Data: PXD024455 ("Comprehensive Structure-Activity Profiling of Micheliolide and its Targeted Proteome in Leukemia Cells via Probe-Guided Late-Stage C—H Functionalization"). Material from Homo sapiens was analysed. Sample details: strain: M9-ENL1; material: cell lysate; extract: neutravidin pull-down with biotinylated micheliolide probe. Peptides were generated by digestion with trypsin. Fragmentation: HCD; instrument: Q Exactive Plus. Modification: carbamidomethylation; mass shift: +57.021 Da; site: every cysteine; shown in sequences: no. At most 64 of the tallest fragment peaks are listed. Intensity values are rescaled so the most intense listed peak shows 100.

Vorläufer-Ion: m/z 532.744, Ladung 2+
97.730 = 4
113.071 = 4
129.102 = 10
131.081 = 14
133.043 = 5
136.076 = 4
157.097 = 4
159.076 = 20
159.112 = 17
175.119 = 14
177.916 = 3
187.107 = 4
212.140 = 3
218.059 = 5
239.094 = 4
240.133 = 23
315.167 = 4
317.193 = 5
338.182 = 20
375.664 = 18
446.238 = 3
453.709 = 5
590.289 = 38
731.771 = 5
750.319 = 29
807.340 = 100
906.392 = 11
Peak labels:
- 175.119: y1
- 317.193: y3
- 446.238: y4
- 590.289: y6
- 750.319: y7
- 375.664: y7^2
- 807.340: y8
- 453.709: y9^2
- 159.076: b2
- 315.167: b4
- 240.133: b3-H2O
- 131.081: a2
- 129.102: internal-VG-CO
- 157.097: internal-VG
- 159.112: internal-SV-CO
- 187.107: internal-SV
- 218.059: internal-GC
- 133.043: C(cam) immonium
Best hit: ASVGCGSEAAR - near certain
Modified residues: only the fixed ones | Elemental formula: C40H69N15O17S | Theoretical neutral mass: 1063.4717 Da | Cleavages seen: 7 of 10 | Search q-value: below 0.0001 | Source protein: E3 ubiquitin-protein ligase RNF213 (RNF213, Q63HN8) | Protein positions: 1744-1754 | Organism: Homo sapiens | Neutral mass: 1063.473 Da | Stretches of unproven order: A1-S2, G6-S7